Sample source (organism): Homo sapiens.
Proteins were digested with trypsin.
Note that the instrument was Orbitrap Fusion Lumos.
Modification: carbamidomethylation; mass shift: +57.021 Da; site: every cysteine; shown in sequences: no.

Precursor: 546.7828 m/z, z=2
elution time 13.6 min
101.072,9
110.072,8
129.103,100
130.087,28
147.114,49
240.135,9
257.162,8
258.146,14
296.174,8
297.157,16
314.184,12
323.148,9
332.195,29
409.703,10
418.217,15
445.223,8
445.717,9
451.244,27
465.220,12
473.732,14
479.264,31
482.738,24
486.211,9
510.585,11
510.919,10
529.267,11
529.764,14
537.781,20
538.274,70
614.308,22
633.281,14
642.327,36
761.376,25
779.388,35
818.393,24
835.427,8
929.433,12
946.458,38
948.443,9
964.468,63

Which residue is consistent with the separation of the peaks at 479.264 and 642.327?
Here the gap is 163.063, a match for tyrosine (Y) with its residue mass of 163.063.

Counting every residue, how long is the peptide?
The peptide has 9 residues.

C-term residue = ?
Lysine, written K.

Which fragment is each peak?
m/z 147.114: y1
m/z 332.195: y3
m/z 479.264: y4
m/z 240.135: y4++
m/z 642.327: y5
m/z 779.388: y6
m/z 964.468: y8
m/z 482.738: y8++
m/z 314.184: b3
m/z 451.244: b4
m/z 614.308: b5
m/z 761.376: b6
m/z 818.393: b7
m/z 409.703: b7++
m/z 946.458: b8
m/z 473.732: b8++
m/z 129.103: y1-H2O
m/z 130.087: y1-NH3
m/z 257.162: y2-H2O
m/z 258.146: y2-NH3
m/z 445.717: y7-NH3++
m/z 296.174: b3-H2O
m/z 297.157: b3-NH3
m/z 929.433: b8-NH3
m/z 465.220: b8-NH3++
m/z 537.781: parent-H2O++
m/z 538.274: parent-NH3++
m/z 323.148: int. GQH
m/z 486.211: int. GQHY
m/z 101.072: imm Q
m/z 110.072: imm H

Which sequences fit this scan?
KGQHYFGQK - 0.99